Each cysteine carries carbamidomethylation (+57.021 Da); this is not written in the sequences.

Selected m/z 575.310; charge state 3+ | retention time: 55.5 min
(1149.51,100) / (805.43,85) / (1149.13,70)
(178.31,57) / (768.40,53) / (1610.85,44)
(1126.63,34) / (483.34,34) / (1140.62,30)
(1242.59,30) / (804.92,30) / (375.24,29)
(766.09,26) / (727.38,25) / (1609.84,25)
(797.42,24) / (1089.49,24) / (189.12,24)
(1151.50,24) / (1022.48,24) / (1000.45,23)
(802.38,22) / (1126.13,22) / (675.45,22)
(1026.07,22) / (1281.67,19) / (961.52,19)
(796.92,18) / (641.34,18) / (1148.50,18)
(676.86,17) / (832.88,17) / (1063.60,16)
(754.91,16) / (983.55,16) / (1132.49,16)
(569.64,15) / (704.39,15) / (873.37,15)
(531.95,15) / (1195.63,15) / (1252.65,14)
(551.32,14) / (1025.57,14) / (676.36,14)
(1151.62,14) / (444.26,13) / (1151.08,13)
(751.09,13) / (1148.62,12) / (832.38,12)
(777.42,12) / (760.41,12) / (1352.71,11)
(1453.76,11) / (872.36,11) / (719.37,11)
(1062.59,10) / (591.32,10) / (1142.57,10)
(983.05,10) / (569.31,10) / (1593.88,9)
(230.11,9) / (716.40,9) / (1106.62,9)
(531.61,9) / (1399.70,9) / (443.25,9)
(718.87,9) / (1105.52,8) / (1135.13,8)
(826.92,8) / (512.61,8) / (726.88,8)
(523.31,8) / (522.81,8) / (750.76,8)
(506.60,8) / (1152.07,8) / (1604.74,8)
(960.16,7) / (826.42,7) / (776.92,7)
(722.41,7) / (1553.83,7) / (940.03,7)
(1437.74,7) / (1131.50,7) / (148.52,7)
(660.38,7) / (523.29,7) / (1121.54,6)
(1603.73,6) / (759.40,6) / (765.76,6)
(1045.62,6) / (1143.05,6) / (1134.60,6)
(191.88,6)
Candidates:
#1 VLPRHVGTEGSMATVGL - 99%
Mods: none
Intensity explained: 37%
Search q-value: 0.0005
Measured neutral mass: 1722.908 Da
Order not fixed by the main ion series: L2-R4, G7-G10
Ions assigned:
189.12	y2
591.32	y6
1022.48	y11
1121.54	y12
444.26	z5
1242.59	z13
804.92	z16++
718.87	b14++
768.40	b15++
796.92	b16++
483.34	c4
1063.60	c10
1281.67	c12
641.34	c12++
1352.71	c13
676.86	c13++
1453.76	c14
727.38	c14++
776.92	c15++
1609.84	c16
805.43	c16++
1399.70	z14+H
759.40	b15-H2O++
1062.59	c10-H
569.31	p-H2O+++
569.64	p-H2O+++ 13C
719.37	b14++ 13C
777.42	c15++ 13C
797.42	b16++ 13C
1610.85	c16 13C

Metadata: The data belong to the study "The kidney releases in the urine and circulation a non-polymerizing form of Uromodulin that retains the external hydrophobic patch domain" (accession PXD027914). Organism: Homo sapiens. Sample conditions: method: Orbitrap Fusion Lumos, chymotrypsin digest, EThcD. Protease used: chymotrypsin. Fragmentation type: EThcD.